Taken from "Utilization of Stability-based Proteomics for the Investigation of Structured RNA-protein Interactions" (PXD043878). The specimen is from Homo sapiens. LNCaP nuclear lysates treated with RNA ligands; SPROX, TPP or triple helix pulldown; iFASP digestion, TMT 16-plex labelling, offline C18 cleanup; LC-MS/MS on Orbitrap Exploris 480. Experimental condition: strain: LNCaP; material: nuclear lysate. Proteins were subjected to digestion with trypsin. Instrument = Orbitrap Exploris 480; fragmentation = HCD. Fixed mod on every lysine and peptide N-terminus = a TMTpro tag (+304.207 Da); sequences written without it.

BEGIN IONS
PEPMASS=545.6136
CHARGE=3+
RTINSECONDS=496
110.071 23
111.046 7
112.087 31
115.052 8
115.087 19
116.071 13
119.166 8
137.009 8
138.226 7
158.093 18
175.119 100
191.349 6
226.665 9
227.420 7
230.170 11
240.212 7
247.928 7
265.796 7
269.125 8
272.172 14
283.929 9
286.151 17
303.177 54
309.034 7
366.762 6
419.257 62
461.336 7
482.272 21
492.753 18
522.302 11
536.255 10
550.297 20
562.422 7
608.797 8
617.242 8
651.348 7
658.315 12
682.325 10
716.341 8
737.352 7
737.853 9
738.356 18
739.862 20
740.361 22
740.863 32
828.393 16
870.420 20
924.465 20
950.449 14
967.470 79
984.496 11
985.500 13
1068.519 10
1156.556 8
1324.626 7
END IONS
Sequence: NMTPGQNREQR, probability 0.99
Formula: C59[13C]7H112N22[15N]2O22S
Explained intensity: 53%
Cleavages seen: 5 of 10
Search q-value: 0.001
Protein: Nuclear pore complex protein Nup153 (NUP153, P49790)
Observed mass: 1633.819 Da
Peaks accounted for:
175.119 y1
303.177 y2
984.496 y8
492.753 y8^2
608.797 y10^2
419.257 b1
550.297 b2
651.348 b3
158.093 y1-NH3
286.151 y2-NH3
870.420 y7-NH3
967.470 y8-NH3
1068.519 y9-NH3
522.302 a2
682.325 internal PGQNRE
112.087 imm. R-NH3
985.500 y8 iso1